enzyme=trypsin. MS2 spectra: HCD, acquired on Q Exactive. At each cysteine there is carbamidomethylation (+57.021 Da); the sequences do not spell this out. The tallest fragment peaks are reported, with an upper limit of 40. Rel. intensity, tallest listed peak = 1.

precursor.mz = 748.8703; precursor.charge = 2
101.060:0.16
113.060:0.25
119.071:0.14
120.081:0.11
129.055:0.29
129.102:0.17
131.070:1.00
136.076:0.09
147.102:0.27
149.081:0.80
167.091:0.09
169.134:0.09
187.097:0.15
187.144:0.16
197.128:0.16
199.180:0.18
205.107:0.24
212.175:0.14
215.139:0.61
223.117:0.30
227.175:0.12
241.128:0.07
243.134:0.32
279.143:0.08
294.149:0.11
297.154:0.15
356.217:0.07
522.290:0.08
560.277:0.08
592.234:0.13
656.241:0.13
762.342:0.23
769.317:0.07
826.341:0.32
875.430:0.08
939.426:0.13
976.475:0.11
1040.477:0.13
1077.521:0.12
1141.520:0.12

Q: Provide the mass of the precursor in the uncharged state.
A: Result 1495.726 Da; calc: (m/z − 1.00728) × 2.

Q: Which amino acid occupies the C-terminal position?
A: Lysine (K).

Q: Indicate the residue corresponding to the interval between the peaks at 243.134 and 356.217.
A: Delta = 113.083; match: leucine or isoleucine (L/I) (residue mass 113.084).

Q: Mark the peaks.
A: y1-H2O = 129.10, a2 = 215.14, b2 = 243.13, y2 = 294.15, b3 = 356.22, y5-CH4SO = 592.23, y5 = 656.24, y7-CH4SO = 762.34, y6 = 769.32, y7 = 826.34, y8-CH4SO = 875.43, y8 = 939.43, y9-CH4SO = 976.48, y9 = 1040.48, y10-CH4SO = 1077.52, y10 = 1141.52

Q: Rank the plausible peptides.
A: EILTTLGLSCDM(ox)K
ID confidence: 0.99

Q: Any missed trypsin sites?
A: Zero.